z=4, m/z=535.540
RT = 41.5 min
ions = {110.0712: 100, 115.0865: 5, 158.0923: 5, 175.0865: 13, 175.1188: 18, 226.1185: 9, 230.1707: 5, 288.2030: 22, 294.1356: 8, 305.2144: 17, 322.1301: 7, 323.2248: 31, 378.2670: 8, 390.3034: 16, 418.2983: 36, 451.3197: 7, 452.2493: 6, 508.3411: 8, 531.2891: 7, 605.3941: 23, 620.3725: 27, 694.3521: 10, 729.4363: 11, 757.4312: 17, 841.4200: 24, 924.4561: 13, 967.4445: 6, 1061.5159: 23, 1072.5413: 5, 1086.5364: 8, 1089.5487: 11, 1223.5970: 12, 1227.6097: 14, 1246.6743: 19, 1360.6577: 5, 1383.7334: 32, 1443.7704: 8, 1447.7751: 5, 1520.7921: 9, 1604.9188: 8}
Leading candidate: [TMTpro]-M[Oxidation]ADSGGQPQLTQPGK[TMTpro] (good, 90%)
Mods: a TMTpro tag on the N-terminus, oxidation on M1 and a TMTpro tag on K15 | Share of listed intensity explained: 11% | Organism: Rattus norvegicus | Observed mass: 2138.131 Da
Marked peaks: 451.3197 is y1, 508.3411 is y2, 605.3941 is y3, 452.2493 is b1, 967.4445 is b7, 305.2144 is cleaved tag

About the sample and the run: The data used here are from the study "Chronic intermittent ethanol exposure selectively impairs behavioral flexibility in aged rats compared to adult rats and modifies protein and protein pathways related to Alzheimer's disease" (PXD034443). Sample species: Rattus norvegicus. Sample conditions: material: hippocampus; time: aged (70 weeks old at start); tmt mix: ethanol gavage and water gavage rats; fraction: 23. Proteins were digested with trypsin. Recorded on Q Exactive HF.